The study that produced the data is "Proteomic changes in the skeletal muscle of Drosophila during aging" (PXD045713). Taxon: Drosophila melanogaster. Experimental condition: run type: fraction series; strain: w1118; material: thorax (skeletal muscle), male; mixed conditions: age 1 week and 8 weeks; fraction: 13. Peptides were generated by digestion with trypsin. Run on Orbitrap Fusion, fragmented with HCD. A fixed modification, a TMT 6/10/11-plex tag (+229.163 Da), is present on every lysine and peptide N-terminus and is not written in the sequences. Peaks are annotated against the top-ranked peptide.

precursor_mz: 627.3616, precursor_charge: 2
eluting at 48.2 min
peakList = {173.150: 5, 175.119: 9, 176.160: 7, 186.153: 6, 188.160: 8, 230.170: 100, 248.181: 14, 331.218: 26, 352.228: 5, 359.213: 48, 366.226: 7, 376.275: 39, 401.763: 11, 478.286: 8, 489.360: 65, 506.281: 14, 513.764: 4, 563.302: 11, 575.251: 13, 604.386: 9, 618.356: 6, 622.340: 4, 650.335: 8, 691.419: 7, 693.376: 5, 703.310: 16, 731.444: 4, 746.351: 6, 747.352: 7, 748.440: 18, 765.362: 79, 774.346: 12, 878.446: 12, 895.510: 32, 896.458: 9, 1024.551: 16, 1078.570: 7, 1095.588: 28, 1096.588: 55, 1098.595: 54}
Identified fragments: y1 +K 376.275, y2 +L 489.360, y3 +D 604.386, y4 +S 691.419, y5 +G 748.440, y6 +F 895.510, b1 +E 359.213, b2 +F 506.281, b3 +G 563.302, b4 +S 650.335, b5 +D 765.362, b6 +L 878.446, b5-H2O 747.352, a1 331.218, a2 478.286, a4 622.340, parent-H2O++ 618.356, intact tag 230.170
Putative peptide: EFGSDLK (very strong)
Mods: only the fixed ones | Molecular formula: C51[13C]8H94N10[15N]2O17 | Calculated monoisotopic mass: 1252.7069 Da | Mass error: +1.4 ppm | Intensity explained: 62% | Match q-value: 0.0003 | Observed mass: 1252.709 Da